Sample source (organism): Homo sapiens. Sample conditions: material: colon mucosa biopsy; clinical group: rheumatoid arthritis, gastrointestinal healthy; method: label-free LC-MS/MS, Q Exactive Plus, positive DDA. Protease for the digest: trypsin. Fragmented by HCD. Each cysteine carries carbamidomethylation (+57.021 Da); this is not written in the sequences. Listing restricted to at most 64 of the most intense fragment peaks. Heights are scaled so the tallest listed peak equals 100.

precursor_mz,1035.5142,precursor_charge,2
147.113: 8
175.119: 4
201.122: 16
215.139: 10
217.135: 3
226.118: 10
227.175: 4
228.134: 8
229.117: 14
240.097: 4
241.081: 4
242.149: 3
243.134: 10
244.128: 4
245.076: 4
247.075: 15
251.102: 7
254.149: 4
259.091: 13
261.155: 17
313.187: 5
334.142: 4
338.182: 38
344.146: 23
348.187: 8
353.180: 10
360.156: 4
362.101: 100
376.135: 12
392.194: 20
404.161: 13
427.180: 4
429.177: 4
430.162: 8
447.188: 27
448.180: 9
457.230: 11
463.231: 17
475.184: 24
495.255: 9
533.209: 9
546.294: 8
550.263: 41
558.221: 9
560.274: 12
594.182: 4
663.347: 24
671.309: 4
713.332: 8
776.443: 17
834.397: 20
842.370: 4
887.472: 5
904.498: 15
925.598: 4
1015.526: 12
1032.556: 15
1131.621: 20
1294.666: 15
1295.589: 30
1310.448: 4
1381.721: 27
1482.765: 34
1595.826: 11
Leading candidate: MDDLLTSYVQQLLSAMNK
Certainty: firm, 99%
PTMs: none; Elemental formula: C89H148N22O30S2; Mass error: -1.7 ppm; Matched intensity: 67%; Protein: Unconventional myosin-VIIb (MYO7B, Q6PIF6); Taxon: Homo sapiens; Order taken from the database: M1-D2
Ions assigned:
147.113: y1
261.155: y2
392.194: y3
463.231: y4
550.263: y5
663.347: y6
776.443: y7
904.498: y8
1032.556: y9
1131.621: y10
1294.666: y11
1381.721: y12
1482.765: y13
1595.826: y14
247.075: b2
362.101: b3
475.184: b4
244.128: y2-NH3
887.472: y8-NH3
1015.526: y9-NH3
671.309: b6-H2O
447.188: a4
201.122: int. LS
215.139: int. LT
227.175: int. LL
228.134: int. VQ
229.117: int. DL
242.149: int. QL
251.102: int. SY
344.146: int. DDL
404.161: int. SAMN
457.230: int. DDLL